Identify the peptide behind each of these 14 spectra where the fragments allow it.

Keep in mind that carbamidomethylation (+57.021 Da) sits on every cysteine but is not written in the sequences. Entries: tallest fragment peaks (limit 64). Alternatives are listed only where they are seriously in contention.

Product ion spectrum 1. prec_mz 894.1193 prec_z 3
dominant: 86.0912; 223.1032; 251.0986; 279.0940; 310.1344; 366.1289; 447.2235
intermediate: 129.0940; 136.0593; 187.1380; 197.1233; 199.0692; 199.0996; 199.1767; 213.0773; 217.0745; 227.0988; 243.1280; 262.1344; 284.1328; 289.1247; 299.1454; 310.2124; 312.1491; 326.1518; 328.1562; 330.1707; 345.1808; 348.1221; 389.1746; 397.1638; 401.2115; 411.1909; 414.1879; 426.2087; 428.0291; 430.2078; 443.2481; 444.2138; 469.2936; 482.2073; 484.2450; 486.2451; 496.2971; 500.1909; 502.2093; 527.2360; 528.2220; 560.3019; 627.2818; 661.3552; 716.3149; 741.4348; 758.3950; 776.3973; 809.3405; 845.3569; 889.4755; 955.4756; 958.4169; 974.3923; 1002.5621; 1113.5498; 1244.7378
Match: SYDLPETTSEAELLELIDTLNADK, probability 90%
Ions assigned:
447.2235: y4
560.3019: y5 +L
661.3552: y6 +T
776.3973: y7 +D
889.4755: y8 +I
1002.5621: y9 +L
251.0986: b2 +SY
366.1289: b3 +D
348.1221: b3-H2O
330.1707: internal-IDT
444.2138: internal-DTLN

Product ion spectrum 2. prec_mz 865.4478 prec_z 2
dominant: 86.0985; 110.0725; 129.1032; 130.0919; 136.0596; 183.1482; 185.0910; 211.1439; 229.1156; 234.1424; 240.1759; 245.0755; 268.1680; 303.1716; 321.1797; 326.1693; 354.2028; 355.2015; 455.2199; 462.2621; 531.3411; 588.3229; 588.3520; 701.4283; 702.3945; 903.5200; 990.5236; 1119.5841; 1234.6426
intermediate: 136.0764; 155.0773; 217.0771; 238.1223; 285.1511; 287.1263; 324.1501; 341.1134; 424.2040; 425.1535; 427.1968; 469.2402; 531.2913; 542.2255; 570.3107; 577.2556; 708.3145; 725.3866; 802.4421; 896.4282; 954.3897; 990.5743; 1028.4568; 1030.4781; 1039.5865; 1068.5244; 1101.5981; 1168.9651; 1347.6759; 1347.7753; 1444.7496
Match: IGDPLDESTTLGPLSSK, probability 90%
Ions assigned:
234.1424: y2 +SK
321.1797: y3 +S
701.4283: y7
903.5200: y9 +TT
1119.5841: y11 +ES
1347.6759: y13 +LD
1444.7496: y14 +P
129.1032: y1-H2O
303.1716: y3-H2O
1101.5981: y11-H2O
86.0985: immonium L/I

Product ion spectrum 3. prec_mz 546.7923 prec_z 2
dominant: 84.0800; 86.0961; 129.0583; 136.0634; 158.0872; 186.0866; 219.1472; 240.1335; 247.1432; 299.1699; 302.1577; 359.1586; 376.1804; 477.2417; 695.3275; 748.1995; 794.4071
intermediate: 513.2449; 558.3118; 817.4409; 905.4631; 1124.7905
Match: NAIVFATNDK, probability 90%
Ions assigned:
376.1804: y3 +NDK
695.3275: y6 +FAT
794.4071: y7 +V
186.0866: b2 +NA
299.1699: b3 +I
359.1586: y3-NH3
219.1472: internal-VF-CO
247.1432: internal-VF
84.0800: immonium K-NH3
86.0961: immonium L/I

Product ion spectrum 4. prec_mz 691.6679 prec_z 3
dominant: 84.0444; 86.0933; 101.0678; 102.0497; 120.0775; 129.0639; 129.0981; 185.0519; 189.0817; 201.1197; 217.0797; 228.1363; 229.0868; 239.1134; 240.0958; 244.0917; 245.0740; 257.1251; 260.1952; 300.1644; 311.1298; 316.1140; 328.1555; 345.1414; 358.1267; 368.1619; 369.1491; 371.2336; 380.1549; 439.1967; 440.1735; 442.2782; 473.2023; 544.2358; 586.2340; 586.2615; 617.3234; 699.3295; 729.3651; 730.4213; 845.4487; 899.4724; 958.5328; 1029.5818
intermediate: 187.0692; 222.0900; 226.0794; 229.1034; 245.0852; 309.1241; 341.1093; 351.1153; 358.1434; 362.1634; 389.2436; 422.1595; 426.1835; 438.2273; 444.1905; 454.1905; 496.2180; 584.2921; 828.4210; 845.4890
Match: SEQQAQGADEAIDLNNELK, probability 99%
Ions assigned:
260.1952: y2 +LK
389.2436: y3 +E
617.3234: y5 +NN
730.4213: y6 +L
845.4487: y7 +D
958.5328: y8 +I
217.0797: b2 +SE
345.1414: b3 +Q
473.2023: b4 +Q
544.2358: b5 +A
371.2336: y3-H2O
300.1644: y5-H2O²⁺
828.4210: y7-NH3
244.0917: internal-GAD
257.1251: internal-AQG
316.1140: internal-ADE
84.0444: immonium E-H2O

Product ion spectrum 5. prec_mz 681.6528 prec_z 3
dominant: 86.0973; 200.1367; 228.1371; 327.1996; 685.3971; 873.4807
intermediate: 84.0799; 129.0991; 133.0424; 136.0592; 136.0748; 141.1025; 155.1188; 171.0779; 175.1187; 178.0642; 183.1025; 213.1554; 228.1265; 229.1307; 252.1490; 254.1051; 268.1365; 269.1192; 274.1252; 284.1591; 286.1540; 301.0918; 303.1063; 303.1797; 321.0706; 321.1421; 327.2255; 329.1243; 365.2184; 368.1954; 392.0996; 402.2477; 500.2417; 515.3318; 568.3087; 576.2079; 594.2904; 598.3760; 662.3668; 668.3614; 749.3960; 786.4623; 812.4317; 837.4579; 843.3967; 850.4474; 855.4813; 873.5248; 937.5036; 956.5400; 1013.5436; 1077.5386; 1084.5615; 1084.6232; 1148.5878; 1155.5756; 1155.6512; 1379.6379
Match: NIVLCCAAGM[Oxidation]STSM[Oxidation]LVQR, probability 99%
Ions assigned:
175.1187: y1 +R
303.1797: y2 +Q
402.2477: y3 +V
515.3318: y4 +L
662.3668: y5 +M[Oxidation]
749.3960: y6 +S
850.4474: y7 +T
228.1371: b2 +NI
327.1996: b3 +V
286.1540: y2-NH3
685.3971: y6-CH4SO
873.4807: y8-CH4SO
1077.5386: y10-CH4SO
1379.6379: y13-CH4SO
200.1367: a2
86.0973: immonium L/I
133.0424: immonium C(cam)

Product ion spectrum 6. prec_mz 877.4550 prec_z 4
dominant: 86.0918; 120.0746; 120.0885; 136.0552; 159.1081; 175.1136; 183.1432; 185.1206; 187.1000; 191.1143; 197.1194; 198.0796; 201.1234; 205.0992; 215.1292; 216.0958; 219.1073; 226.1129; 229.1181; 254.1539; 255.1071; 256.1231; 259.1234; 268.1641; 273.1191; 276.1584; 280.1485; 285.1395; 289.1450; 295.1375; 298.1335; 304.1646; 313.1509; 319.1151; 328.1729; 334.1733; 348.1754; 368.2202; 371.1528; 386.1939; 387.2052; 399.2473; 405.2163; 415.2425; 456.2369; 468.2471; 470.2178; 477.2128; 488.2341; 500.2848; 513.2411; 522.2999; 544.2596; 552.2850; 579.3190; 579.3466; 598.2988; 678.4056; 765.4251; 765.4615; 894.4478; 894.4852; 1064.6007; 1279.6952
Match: SVFALTSDPQSPIGGASDGVLDINTGIESVGFVTR, probability 60% / anything else, probability 40%
Ions assigned:
522.2999: y4
579.3190: y5 +G
678.4056: y6 +V
765.4251: y7 +S
894.4852: y8 +E
334.1733: b3 +SVF
405.2163: b4 +A
387.2052: b4-H2O
500.2848: b5-H2O

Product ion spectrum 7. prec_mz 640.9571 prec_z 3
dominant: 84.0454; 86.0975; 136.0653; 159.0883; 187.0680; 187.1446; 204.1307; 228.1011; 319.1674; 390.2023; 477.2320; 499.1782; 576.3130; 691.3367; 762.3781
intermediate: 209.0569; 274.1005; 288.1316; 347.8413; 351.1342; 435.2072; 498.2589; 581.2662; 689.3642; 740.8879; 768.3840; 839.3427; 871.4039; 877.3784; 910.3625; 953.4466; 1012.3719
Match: ITWEGSQNQDADVSADGK, probability 90%
Ions assigned:
204.1307: y2 +GK
319.1674: y3 +D
390.2023: y4 +A
477.2320: y5 +S
576.3130: y6 +V
691.3367: y7 +D
762.3781: y8 +A
877.3784: y9 +D
187.1446: a2
84.0454: immonium E-H2O
86.0975: immonium L/I

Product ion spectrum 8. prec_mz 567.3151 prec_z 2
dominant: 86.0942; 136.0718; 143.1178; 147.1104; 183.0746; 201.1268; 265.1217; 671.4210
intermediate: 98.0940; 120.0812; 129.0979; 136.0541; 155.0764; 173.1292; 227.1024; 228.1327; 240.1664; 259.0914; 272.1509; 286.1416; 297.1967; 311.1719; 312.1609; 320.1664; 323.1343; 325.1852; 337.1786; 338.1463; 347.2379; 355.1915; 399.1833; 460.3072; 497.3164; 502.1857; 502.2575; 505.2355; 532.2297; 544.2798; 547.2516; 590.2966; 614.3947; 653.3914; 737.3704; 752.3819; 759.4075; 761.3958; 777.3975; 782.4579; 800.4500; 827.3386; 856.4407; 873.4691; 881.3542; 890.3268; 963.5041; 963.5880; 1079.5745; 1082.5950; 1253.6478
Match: GIYEGPGISIK, probability 99%
Ions assigned:
147.1104: y1 +K
460.3072: y4 +ISI
614.3947: y6 +PG
671.4210: y7 +G
800.4500: y8 +E
963.5041: y9 +Y
653.3914: y7-H2O
143.1178: a2
86.0942: immonium L/I

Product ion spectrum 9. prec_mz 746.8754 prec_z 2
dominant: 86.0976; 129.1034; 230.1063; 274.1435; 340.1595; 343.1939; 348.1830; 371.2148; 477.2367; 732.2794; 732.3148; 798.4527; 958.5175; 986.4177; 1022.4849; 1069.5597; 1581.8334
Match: IQTQLIGM[Oxidation]DEGSGK, probability 90%
Ions assigned:
348.1830: y4
477.2367: y5 +E
1022.4849: y10
343.1939: b3 +IQT
129.1034: y1-H2O
274.1435: y3-NH3
732.3148: y8-CH4SO
86.0976: immonium L/I

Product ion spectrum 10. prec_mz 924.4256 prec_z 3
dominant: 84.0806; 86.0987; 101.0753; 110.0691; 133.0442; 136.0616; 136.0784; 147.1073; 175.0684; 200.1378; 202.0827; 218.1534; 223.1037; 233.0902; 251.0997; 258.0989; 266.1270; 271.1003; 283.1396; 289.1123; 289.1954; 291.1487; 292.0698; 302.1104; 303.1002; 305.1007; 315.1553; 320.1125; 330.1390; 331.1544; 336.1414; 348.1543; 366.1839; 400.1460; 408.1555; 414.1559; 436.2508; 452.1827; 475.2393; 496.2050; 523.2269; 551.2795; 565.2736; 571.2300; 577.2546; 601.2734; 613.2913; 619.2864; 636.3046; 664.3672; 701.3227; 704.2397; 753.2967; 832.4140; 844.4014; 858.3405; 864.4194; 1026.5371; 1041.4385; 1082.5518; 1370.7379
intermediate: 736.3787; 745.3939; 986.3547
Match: YSSNIALMCGSGCAGAHQELVEFAAK, probability 60% / anything else, probability 40%
Ions assigned:
218.1534: y2 +AK
436.2508: y4 +FA
664.3672: y6 +VE
1370.7379: y13
251.0997: b2 +YS
452.1827: b4 +SN
565.2736: b5 +I
636.3046: b6 +A
233.0902: b2-H2O
619.2864: b6-NH3
223.1037: a2
84.0806: immonium K-NH3
86.0987: immonium L/I
110.0691: immonium H
133.0442: immonium C(cam)
136.0784: immonium Y

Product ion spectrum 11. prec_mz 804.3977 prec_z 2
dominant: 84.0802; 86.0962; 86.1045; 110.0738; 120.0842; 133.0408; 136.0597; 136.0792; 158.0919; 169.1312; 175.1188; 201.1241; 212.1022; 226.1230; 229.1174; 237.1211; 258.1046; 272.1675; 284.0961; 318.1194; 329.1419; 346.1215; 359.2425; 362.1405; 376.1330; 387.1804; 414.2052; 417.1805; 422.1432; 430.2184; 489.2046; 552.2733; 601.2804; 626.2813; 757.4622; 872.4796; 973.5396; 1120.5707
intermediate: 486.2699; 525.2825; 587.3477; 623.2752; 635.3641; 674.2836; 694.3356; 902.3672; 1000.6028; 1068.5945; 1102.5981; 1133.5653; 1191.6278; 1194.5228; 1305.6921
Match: AACNAFTDAVLDIAR, probability 99%
Ions assigned:
175.1188: y1 +R
359.2425: y3 +IA
587.3477: y5 +LD
757.4622: y7 +AV
872.4796: y8 +D
973.5396: y9 +T
1191.6278: y11 +AF
1305.6921: y12 +N
158.0919: y1-NH3
1102.5981: y10-H2O
346.1215: internal-ACN
86.0962: immonium L/I

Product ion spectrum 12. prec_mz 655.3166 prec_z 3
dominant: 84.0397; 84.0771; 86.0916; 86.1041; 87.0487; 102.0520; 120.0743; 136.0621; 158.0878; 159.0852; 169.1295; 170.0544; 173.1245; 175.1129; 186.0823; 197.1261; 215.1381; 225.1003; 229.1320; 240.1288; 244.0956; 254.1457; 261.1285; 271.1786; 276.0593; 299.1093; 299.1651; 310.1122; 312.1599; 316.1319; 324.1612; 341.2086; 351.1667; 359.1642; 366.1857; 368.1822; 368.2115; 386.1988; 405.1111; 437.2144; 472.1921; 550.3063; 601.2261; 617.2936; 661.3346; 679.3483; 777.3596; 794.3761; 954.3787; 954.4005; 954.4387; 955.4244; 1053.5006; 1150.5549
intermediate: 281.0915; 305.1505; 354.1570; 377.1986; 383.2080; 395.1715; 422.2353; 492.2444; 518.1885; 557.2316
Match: NALSIWEPVCDEIFDR, probability 90%
Ions assigned:
437.2144: y3 +FDR
550.3063: y4 +I
679.3483: y5 +E
794.3761: y6 +D
954.4005: y7 +C
386.1988: b4
661.3346: y5-H2O
777.3596: y6-NH3
271.1786: a3

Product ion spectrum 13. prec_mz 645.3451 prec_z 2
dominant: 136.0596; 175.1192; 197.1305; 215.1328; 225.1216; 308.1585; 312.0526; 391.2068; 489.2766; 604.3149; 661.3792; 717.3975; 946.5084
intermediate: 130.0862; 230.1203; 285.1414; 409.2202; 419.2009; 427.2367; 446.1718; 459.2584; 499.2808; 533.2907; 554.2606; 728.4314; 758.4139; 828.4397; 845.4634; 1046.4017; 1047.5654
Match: ELTTQIDSQVR, probability 99%
Ions assigned:
175.1192: y1 +R
489.2766: y4 +SQV
604.3149: y5 +D
717.3975: y6 +I
845.4634: y7 +Q
946.5084: y8 +T
1047.5654: y9 +T
828.4397: y7-NH3
225.1216: b2-H2O

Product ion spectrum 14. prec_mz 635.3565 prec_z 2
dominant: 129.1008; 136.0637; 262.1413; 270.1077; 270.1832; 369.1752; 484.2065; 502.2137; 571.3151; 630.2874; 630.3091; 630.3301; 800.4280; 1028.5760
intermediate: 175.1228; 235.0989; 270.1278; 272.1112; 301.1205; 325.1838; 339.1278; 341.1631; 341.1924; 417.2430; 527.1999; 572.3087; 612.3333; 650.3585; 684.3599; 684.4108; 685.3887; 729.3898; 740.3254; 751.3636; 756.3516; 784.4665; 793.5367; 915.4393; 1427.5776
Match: IKLDAVPGDVDK, probability 90%
Ions assigned:
262.1413: y2 +DK
630.3091: y6
729.3898: y7 +V
800.4280: y8 +A
915.4393: y9 +D

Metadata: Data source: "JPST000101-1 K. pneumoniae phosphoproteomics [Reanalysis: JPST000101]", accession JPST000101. Origin (species): Klebsiella pneumoniae. Phosphoproteomics of bacteria using a phosphopeptide enrichment protocol designed to identify over 1000 phosphopeptides from a single bacterial sample, used to define serine/threonine phosphorylation motifs. Protease: trypsin. The mass spectrometer used for acquisition was TripleTOF 5600.